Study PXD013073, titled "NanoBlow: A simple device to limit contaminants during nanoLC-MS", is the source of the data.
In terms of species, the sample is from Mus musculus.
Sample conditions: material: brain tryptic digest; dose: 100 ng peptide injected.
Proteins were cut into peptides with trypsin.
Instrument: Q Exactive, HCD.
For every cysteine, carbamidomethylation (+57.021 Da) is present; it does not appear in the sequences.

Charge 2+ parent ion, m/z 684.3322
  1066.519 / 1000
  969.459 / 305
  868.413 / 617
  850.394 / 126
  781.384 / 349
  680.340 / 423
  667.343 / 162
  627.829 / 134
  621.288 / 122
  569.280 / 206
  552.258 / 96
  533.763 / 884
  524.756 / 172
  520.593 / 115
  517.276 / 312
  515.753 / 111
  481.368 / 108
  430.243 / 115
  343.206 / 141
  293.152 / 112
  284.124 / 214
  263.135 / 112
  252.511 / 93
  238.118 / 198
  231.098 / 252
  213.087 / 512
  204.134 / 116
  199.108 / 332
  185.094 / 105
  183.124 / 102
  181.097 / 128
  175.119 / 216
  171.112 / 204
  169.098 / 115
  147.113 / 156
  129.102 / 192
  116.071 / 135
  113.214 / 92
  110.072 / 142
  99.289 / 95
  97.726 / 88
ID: ETAPTSTYSSPAR - 99%
Intensity explained: 73%; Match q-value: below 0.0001; Protein: Heat shock 70 kDa protein 12A (Hspa12a, Q8K0U4); Position in protein: 15-27; Taxon: Mus musculus; Precursor neutral mass: 1366.650 Da
Annotated peaks: {"y10": 1066.519, "y10^2": 533.763, "y8": 868.413, "b2-H2O": 213.087, "y6": 680.340, "y7": 781.384, "internal PT": 199.108, "y5": 517.276, "y9": 969.459, "b2": 231.098, "y1": 175.119, "b3-H2O": 284.124, "y11^2": 569.280, "internal PT-CO": 171.112, "y10-H2O^2": 524.756, "y3": 343.206, "internal PT-H2O": 181.097, "y8-H2O": 850.394, "y4": 430.243, "internal AP": 169.098, "internal SP": 185.094}